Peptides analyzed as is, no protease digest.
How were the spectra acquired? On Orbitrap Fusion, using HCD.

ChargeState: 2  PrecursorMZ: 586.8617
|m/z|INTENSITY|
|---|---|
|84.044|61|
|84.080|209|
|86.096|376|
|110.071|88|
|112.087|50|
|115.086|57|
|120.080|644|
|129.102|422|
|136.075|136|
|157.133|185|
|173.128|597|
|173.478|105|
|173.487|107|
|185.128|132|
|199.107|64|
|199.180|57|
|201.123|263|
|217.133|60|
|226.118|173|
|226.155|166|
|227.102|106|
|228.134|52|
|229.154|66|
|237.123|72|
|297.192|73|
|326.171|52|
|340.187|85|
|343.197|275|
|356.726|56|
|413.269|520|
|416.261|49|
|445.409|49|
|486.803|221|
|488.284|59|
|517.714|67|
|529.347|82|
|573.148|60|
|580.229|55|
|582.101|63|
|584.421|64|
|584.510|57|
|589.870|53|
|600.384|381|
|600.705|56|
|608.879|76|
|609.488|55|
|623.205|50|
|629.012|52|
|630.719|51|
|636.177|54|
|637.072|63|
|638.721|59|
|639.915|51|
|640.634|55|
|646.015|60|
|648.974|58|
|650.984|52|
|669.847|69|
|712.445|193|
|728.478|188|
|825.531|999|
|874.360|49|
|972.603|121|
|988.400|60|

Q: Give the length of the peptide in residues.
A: Residues: 10.

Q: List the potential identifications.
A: SLFPKALQRL
Estimated probability: 0.99

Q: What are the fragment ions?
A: y3 416.26, y4 529.35, y5 600.38, y6 728.48, y7 825.53, y7 2+ 413.27, y8 972.60, y8 2+ 486.80, b2 201.12, a2 173.13, internal AL-CO 157.13, internal AL 185.13, internal PK 226.16, internal PKA 297.19, Imm-Q-NH3 84.04, Imm-K-NH3 84.08, Imm-L/I 86.10, Imm-R-NH3 112.09, Imm-F 120.08

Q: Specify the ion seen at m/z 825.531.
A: Ion y7 is the peak at m/z 825.531: the last 7 residues (PKALQRL), charge 1+.

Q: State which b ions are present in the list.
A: b2.